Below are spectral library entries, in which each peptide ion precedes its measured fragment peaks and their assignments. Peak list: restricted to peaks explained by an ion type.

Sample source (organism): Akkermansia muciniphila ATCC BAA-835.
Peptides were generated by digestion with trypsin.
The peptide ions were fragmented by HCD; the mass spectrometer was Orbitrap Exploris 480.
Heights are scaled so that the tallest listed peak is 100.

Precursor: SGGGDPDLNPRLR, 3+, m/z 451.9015
mass_to_charge:490.7852 relInt:100 id:y8^2
mass_to_charge:605.3197 relInt:28 id:y11^2
mass_to_charge:384.7457 relInt:25 id:y6^2
mass_to_charge:633.8302 relInt:22 id:y12^2
mass_to_charge:145.0605 relInt:15 id:b2
mass_to_charge:117.0658 relInt:12 id:a2
mass_to_charge:576.8101 relInt:7 id:y10^2
mass_to_charge:175.1186 relInt:7 id:y1
mass_to_charge:482.2750 relInt:6 id:y8-NH3^2
mass_to_charge:524.3317 relInt:4 id:y4-NH3
mass_to_charge:548.2930 relInt:4 id:y9^2
mass_to_charge:202.0820 relInt:3 id:b3
mass_to_charge:374.1314 relInt:3 id:b5
mass_to_charge:230.0767 relInt:3 id:internal-GGD
mass_to_charge:638.3771 relInt:2 id:y5-NH3
mass_to_charge:287.0993 relInt:2 id:internal-GGGD
mass_to_charge:541.3581 relInt:2 id:y4
How sure: 0.99